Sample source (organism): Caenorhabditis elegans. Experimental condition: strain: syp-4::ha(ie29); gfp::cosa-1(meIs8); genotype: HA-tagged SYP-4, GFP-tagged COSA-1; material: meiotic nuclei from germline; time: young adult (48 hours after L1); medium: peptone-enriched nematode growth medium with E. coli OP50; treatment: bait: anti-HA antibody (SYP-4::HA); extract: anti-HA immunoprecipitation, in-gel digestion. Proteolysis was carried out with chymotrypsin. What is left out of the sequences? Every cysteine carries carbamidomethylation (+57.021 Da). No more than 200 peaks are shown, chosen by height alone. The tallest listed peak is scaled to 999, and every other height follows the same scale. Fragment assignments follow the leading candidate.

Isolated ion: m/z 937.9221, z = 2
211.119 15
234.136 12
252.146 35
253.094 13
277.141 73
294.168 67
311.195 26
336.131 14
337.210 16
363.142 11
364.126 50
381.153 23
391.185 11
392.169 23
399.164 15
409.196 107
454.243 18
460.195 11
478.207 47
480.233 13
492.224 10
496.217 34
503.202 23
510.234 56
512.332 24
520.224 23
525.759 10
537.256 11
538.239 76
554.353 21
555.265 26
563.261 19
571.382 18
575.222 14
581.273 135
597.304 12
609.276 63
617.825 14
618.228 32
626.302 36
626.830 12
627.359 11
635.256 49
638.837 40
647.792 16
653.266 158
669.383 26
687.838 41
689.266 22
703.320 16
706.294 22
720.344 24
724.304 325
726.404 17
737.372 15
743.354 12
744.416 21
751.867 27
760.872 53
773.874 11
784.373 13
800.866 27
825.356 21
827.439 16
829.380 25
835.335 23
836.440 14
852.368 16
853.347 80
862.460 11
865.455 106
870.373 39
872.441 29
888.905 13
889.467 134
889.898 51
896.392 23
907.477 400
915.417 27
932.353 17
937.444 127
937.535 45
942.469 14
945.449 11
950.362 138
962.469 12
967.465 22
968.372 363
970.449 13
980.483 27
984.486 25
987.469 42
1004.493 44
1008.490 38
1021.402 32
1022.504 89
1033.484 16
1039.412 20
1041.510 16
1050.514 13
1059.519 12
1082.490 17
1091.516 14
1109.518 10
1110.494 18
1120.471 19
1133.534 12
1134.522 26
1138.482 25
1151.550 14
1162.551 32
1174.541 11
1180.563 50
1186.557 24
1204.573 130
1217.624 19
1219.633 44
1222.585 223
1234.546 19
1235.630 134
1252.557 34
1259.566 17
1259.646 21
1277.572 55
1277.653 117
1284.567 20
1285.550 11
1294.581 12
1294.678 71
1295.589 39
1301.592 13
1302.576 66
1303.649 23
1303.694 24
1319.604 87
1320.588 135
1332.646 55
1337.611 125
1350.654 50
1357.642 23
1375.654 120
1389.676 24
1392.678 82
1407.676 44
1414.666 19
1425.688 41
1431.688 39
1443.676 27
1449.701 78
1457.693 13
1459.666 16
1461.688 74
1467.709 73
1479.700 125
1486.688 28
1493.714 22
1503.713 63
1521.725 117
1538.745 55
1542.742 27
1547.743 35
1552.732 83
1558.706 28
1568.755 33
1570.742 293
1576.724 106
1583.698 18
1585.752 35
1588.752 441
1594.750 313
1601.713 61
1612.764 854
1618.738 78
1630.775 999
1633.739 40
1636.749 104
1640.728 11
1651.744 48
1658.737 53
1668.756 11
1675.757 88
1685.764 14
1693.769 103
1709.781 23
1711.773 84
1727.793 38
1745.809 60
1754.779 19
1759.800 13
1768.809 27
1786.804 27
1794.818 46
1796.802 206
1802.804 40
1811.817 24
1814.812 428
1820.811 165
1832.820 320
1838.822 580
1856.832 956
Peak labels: 253.094 [internal DH] | 294.168 [internal HR] | 364.126 [b3-H2O] | 409.196 [internal DHR] | 454.243 [y8^2+] | 480.233 [internal HRDA] | 492.224 [y4-H2O] | 510.234 [y4] | 520.224 [b4-H2O] | 538.239 [b4] | 563.261 [y5-H2O] | 581.273 [y5] | 635.256 [b5-H2O] | 647.792 [b11^2+] | 653.266 [b5] | 706.294 [b6-H2O] | 720.344 [y6-NH3] | 724.304 [b6] | 737.372 [y6] | 825.356 [a7] | 835.335 [b7-H2O] | 836.440 [y7] | 853.347 [b7] | 889.467 [y8-H2O] | 907.477 [y8] | 950.362 [b8-H2O] | 968.372 [b8] | 1004.493 [y9-H2O] | 1021.402 [b9-H2O] | 1022.504 [y9] | 1039.412 [b9] | 1120.471 [b10-H2O] | 1133.534 [y10-H2O] | 1134.522 [y10-NH3] | 1138.482 [b10] | 1151.550 [y10] | 1204.573 [y11-H2O] | 1222.585 [y11] | 1294.581 [b11] | 1319.604 [y12-H2O] | 1320.588 [y12-NH3] | 1337.611 [y12] | 1493.714 [y13] | 1503.713 [b13-H2O] | 1521.725 [b13] | 1612.764 [y14-H2O] | 1618.738 [b14-H2O] | 1630.775 [y14] | 1636.749 [b14] | 1675.757 [b15-H2O] | 1693.769 [b15] | 1727.793 [y15-H2O] | 1745.809 [y15]
Candidate peptides:
1. EDHRDAEDAVRARDGY 99%
PTMs: none
Theoretical neutral mass: 1873.8303 Da
Precursor error: -0.4 ppm
Bond coverage: 15 of 15
Observed mass: 1873.830 Da
Residues whose order the peaks leave open: none